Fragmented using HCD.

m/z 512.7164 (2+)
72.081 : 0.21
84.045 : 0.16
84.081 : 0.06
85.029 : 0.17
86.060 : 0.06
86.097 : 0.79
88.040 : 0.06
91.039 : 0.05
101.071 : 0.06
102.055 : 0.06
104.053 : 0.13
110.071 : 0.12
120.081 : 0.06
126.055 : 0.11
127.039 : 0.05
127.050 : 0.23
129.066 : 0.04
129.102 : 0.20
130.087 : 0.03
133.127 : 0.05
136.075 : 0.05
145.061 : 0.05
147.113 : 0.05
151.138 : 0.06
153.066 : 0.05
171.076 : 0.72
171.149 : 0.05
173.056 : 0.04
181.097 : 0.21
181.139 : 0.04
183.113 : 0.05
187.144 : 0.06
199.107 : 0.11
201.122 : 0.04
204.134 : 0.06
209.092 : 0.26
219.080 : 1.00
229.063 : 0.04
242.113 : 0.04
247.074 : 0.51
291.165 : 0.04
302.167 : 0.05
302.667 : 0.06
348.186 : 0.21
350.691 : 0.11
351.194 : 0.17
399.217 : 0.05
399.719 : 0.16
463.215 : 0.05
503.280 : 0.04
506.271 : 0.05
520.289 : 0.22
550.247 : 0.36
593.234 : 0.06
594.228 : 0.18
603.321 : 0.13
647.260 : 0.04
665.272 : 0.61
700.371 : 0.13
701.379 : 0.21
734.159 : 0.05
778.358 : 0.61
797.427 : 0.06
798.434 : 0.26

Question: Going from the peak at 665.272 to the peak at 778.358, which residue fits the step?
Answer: Delta = 113.086; match: leucine or isoleucine (L/I) (residue mass 113.084).

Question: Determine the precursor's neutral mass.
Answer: The neutral mass is 1023.418 Da, from (m/z − 1.00728) × 2.

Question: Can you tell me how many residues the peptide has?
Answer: Residue count: 10.

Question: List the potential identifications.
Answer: DMLDSDGSGK
Estimated confidence: confident, 99%

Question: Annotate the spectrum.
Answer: a2+ (219.080); imm L/I (86.097); y7+ (665.272); y8+ (778.358); b2+ (247.074); y6+ (550.247); internal-GS-H2O (127.050); y4+ (348.186); y1-H2O+ (129.102); imm M (104.053); a1+ (88.040); y2+ (204.134); imm K-NH3 (84.081); internal-GS (145.061); y5+ (463.215); y1+ (147.113); y7-H2O+ (647.260); y3+ (291.165); b2-H2O+ (229.063); internal-DG (173.056); y1-NH3+ (130.087)

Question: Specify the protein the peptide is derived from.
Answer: Calpain-2 catalytic subunit (CAPN2, P17655), residues 582 to 591.

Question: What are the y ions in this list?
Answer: y1, y2, y3, y4, y5, y6, y7 and y8.

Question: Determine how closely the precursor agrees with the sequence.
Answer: The deviation from the calculated m/z of 512.7162 is +0.3 ppm.

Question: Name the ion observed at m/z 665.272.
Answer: m/z 665.272, ion y7+, the last 7 residues (DSDGSGK), charge 1+.